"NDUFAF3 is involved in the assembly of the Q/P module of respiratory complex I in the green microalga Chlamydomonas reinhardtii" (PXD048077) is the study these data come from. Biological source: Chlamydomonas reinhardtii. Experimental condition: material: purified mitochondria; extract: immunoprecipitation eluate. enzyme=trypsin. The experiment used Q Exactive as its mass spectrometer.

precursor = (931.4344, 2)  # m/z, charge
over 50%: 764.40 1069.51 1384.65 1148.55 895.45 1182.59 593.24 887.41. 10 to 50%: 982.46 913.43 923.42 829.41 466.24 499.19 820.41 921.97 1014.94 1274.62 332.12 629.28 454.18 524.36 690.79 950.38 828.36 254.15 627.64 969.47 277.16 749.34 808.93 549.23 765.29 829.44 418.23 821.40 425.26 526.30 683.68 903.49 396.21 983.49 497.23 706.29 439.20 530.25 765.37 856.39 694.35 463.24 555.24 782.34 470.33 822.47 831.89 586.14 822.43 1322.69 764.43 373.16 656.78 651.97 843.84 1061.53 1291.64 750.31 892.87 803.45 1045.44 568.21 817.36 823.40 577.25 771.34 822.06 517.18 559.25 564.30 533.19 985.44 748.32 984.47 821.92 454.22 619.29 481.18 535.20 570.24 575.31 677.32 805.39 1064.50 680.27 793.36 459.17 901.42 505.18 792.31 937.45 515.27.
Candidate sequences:
- AQMFDSLSSMANIAGYR (99%)
Modified residues: none
Formula: C79H124N22O26S2
Precursor error: +2.4 ppm
Bonds covered: 8 of 16
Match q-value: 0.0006
Source protein: NAD(P) transhydrogenase, mitochondrial (CHLRE_01g054500v5, A8JCP5)
Position in protein: 194-210
Stretches of unproven order: A1-Q2, M3-F4, A11-I13, A14-R17
Marked peaks: 466.24 = y4; 481.18 = internal MFDS; 593.24 = b5; 680.27 = b6; 764.40 = y7; 793.36 = b7; 831.89 = y15(2+); 887.41 = y16-NH3(2+); 895.45 = y8; 950.38 = b9-NH3; 1069.51 = y10; 1182.59 = y11; 1384.65 = y13